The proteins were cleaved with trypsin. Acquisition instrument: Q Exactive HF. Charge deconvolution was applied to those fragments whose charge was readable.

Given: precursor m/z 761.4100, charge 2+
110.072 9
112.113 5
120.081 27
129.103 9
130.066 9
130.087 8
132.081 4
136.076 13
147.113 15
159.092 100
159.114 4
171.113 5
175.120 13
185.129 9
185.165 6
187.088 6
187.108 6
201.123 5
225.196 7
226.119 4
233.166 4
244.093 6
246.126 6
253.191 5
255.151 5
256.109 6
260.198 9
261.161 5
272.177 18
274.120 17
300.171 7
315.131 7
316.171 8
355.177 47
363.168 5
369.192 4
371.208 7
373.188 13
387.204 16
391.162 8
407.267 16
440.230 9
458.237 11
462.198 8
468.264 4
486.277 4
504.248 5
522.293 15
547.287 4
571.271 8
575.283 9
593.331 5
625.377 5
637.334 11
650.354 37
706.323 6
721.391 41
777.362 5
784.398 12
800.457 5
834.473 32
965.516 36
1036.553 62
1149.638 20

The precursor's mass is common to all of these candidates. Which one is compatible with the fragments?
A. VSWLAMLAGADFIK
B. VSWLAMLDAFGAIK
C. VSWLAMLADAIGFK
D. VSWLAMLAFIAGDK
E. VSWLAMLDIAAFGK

Which one? A, VSWLAMLAGADFIK.

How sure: 99%
Peak assignments:
159.09 → imm(W)
1036.55 → y10
355.18 → b3-H2O
721.39 → y7
650.35 → y6
965.52 → y9
834.47 → y8
120.08 → imm(F)
1149.64 → y11
272.18 → int. WL-CO
274.12 → int. SW
407.27 → y3
387.20 → int. SWL
147.11 → y1
522.29 → y4
373.19 → b3
185.13 → int. LA
260.20 → y2
129.10 → y1-H2O
130.09 → y1-NH3
316.17 → int. LAM
391.16 → int. GADF
371.21 → int. WLA
315.13 → int. AGAD
300.17 → int. WL
256.11 → int. SW-H2O
187.11 → b2
244.09 → int. GAD
246.13 → int. SW-CO
261.16 → int. FI
593.33 → y5
159.11 → a2
233.17 → int. FI-CO
369.19 → int. SWL-H2O
468.26 → b4-H2O
486.28 → b4